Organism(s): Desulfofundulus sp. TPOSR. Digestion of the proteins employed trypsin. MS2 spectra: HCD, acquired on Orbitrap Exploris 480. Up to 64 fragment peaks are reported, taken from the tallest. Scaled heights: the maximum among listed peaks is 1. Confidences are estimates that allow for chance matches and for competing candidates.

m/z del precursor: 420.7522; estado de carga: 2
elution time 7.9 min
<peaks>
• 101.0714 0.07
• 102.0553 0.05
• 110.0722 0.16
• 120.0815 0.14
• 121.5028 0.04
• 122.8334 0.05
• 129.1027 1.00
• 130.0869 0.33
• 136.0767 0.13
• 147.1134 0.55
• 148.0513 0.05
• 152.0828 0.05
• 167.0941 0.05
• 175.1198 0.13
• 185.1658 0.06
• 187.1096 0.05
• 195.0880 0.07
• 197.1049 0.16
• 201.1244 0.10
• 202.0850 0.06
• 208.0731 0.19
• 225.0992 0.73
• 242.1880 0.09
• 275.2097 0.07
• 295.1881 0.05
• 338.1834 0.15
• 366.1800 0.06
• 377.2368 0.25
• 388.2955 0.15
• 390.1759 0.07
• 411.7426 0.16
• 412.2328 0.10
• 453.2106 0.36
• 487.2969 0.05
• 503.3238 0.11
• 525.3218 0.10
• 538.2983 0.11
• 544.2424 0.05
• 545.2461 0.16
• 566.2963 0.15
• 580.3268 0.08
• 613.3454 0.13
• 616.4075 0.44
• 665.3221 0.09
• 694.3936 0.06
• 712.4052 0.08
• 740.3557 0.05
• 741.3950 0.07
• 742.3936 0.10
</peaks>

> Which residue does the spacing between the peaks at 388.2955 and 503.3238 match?
The difference is 115.0283, which corresponds to aspartate (D), residue mass 115.0269.

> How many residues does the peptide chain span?
Residue count: 7.

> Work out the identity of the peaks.
147.1134  y1+
275.2097  y2+
388.2955  y3+
503.3238  y4+
616.4075  y5+
377.2368  y6++
225.0992  b2+
338.1834  b3+
453.2106  b4+
566.2963  b5+
694.3936  b6+
129.1027  y1-H2O+
130.0869  y1-NH3+
197.1049  a2+
538.2983  a5+
411.7426  precursor-H2O++
242.1880  LK internal
366.1800  HLD internal
110.0722  imm. H

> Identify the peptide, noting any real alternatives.
SHLDLKK
How sure: 99%

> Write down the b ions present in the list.
b2, b3, b4, b5 and b6.